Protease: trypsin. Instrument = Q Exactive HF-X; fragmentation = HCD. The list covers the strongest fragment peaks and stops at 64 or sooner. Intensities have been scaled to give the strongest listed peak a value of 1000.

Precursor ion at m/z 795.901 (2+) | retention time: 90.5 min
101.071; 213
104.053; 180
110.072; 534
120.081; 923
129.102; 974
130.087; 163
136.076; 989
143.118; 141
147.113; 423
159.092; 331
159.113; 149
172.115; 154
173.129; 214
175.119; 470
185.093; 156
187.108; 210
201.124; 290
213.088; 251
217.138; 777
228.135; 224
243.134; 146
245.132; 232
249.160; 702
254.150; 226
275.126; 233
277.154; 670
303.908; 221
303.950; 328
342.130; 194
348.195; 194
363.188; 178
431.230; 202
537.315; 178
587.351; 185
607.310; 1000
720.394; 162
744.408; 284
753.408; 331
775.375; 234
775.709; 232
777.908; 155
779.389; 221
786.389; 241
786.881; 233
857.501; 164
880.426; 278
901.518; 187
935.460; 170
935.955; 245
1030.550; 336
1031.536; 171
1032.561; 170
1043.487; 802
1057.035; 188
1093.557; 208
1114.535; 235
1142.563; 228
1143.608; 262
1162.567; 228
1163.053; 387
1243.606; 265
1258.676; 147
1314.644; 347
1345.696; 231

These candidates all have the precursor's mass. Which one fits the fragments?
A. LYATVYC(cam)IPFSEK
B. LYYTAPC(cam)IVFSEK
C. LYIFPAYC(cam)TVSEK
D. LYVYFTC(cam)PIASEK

The answer is LYATVYC(cam)IPFSEK, option A.

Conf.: confident, 99%
Fragment assignments:
| m/z | ion |
|---|---|
| 120.081 | immonium F |
| 129.102 | y1-H2O |
| 130.087 | y1-NH3 |
| 136.076 | immonium Y |
| 147.113 | y1 |
| 249.160 | a2 |
| 277.154 | b2 |
| 348.195 | b3 |
| 363.188 | y3 |
| 431.230 | b4-H2O |
| 607.310 | y5 |
| 720.394 | y6 |
| 880.426 | y7 |
| 1043.487 | y8 |
| 1142.563 | y9 |
| 1243.606 | y10 |
| 1314.644 | y11 |